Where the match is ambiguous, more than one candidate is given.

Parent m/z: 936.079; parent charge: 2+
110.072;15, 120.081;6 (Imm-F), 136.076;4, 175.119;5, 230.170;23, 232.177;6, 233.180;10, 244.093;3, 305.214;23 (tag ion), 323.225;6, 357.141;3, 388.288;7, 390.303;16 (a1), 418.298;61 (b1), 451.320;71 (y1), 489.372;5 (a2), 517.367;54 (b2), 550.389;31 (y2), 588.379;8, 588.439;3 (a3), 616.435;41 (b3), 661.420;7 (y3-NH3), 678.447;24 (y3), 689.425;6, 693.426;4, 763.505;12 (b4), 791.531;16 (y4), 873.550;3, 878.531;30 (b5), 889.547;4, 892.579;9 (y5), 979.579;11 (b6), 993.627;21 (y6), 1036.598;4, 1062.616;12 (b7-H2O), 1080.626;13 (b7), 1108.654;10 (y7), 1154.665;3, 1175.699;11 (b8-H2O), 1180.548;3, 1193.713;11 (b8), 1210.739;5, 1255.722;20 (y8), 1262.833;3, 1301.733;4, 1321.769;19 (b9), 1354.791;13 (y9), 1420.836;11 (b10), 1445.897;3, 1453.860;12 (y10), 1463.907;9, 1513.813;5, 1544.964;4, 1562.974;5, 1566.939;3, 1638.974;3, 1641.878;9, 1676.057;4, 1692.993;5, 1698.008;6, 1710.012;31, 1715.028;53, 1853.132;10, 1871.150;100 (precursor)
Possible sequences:
1) (tmtpro)-LVVFDTTLQVK(tmtpro) 99%
PTMs: a TMTpro tag on the N-terminus and a TMTpro tag on K11 | Calculated monoisotopic mass: 1870.1425 Da | Backbone bonds with an ion: 10 of 10 | Protein: 5'-AMP-activated protein kinase subunit gamma-2 isoform X1 (LOC103062096, A0A9F5MZ43) | Observed mass: 1870.143 Da | Stretches of unproven order: none

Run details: Sampled organism(s): Python bivittatus. Sample conditions: material: heart ventricle tissue; mixed: pooled feeding timepoints (TMT multiplex). Peptides were generated by digestion with trypsin. Data acquired on Q Exactive HF-X. The software merged each recognised isotope cluster into one peak at charge 1.